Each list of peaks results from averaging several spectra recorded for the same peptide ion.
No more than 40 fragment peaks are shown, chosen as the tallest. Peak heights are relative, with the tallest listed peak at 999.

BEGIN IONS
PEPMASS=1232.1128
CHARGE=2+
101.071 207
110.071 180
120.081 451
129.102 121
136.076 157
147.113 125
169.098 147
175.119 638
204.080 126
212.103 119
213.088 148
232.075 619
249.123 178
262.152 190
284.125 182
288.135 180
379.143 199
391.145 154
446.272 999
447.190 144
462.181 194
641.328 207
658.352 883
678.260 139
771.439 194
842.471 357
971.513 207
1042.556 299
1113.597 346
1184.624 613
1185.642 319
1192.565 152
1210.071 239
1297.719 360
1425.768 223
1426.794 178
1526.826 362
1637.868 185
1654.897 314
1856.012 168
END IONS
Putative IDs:
1) AC[Carbamidomethyl]FTESIQTQIAAAEALPDAISR 0.99
PTMs: carbamidomethylation on C2
Calculated monoisotopic mass: 2462.2111 Da
Bond coverage: 16 of 22
Protein match: DnaA initiator-associating protein DiaA (diaA, P66817)
Protein positions: 7-29
Taxon: Escherichia coli
Order taken from the database: A1-C2, T4-I7, P18-D19, A20-I21
What each peak is: 175.119 [y1] | 262.152 [y2] | 446.272 [y4] | 658.352 [y6] | 771.439 [y7] | 842.471 [y8] | 971.513 [y9] | 1042.556 [y10] | 1113.597 [y11] | 1184.624 [y12] | 1297.719 [y13] | 1425.768 [y14] | 1526.826 [y15] | 1654.897 [y16] | 232.075 [b2] | 379.143 [b3] | 641.328 [y6-NH3] | 1637.868 [y16-NH3] | 462.181 [b4-H2O] | 678.260 [b6-H2O] | 204.080 [a2] | 213.088 [PD internal] | 249.123 [FT internal] | 284.125 [PDA internal] | 101.071 [immonium Q] | 120.081 [immonium F] | 1185.642 [y12 isotope] | 1426.794 [y14 isotope]

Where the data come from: The sample comes from Escherichia coli. For these spectra the fragmentation method was HCD.